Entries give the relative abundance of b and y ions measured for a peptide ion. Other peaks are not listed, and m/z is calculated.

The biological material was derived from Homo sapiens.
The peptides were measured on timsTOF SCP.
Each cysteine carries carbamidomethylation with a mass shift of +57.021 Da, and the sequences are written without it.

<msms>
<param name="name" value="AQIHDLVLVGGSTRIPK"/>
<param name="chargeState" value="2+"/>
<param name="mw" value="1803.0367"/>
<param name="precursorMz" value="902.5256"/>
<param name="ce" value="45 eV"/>
<mass_to_charge>244.166 450.246 513.351 565.273 614.398 678.357 758.452 777.425 815.473 890.509 914.542 989.578 1027.626 1239.778 1354.805</mass_to_charge>
<height>17 86 46 17 51 51 29 65 46 14 29 100 35 47 42</height>
<ion>"y_2" "b_4" "y_4" "b_5" "y_5" "b_6" "y_7" "b_7" "y_8" "b_8" "y_9" "b_9" "y_10" "y_12" "y_13"</ion>
</msms>

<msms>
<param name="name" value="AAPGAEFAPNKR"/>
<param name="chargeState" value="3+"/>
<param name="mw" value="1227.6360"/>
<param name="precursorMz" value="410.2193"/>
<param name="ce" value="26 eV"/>
<mass_to_charge>257.658 293.177 366.711 417.257 431.233 466.751 495.262 514.310 543.788 579.307 585.347 732.415 861.458 932.495 989.516</mass_to_charge>
<height>66 27 70 61 77 83 70 100 61 39 48 35 40 33 35</height>
<ion>"y_4^2" "y_5^2" "y_6^2" "y_3" "y_7^2" "y_8^2" "y_9^2" "y_4" "y_10^2" "y_11^2" "y_5" "y_6" "y_7" "y_8" "y_9"</ion>
</msms>

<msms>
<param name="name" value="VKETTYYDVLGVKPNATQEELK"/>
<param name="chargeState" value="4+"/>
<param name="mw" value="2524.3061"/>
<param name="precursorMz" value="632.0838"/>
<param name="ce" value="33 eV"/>
<mass_to_charge>228.171 357.213 389.239 500.735 518.282 579.312 635.322 646.341 657.357 713.899 722.372 763.433 932.468 1000.462 1029.521 1099.531</mass_to_charge>
<height>98 64 96 100 49 52 93 56 73 89 43 87 18 52 40 63</height>
<ion>"b_2" "b_3" "y_3" "b_8^2" "y_4" "y_10^2" "b_11^2" "y_5" "y_12^2" "y_13^2" "b_6" "y_14^2" "y_8" "b_8" "y_9" "b_9"</ion>
</msms>

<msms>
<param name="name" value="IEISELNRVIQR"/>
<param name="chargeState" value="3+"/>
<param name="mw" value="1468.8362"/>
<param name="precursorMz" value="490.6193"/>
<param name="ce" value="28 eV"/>
<mass_to_charge>243.134 303.178 416.262 449.783 514.304 515.330 527.798 557.820 614.362 678.883 785.474</mass_to_charge>
<height>19 21 15 28 27 8 33 46 81 100 8</height>
<ion>"b_2" "y_2" "y_3" "y_7^2" "y_8^2" "y_4" "b_9^2" "y_9^2" "y_10^2" "y_11^2" "y_6"</ion>
</msms>

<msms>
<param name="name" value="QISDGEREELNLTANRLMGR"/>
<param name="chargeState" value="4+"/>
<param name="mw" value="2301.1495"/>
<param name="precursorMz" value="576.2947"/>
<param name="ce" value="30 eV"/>
<mass_to_charge>373.708 409.227 459.751 476.265 516.293 573.314 629.856 817.446 901.471 913.953 918.494</mass_to_charge>
<height>75 68 100 31 51 86 59 34 25 29 43</height>
<ion>"y_6^2" "y_7^2" "y_8^2" "y_4" "y_9^2" "y_10^2" "y_11^2" "y_7" "y_15^2" "b_16^2" "y_8"</ion>
</msms>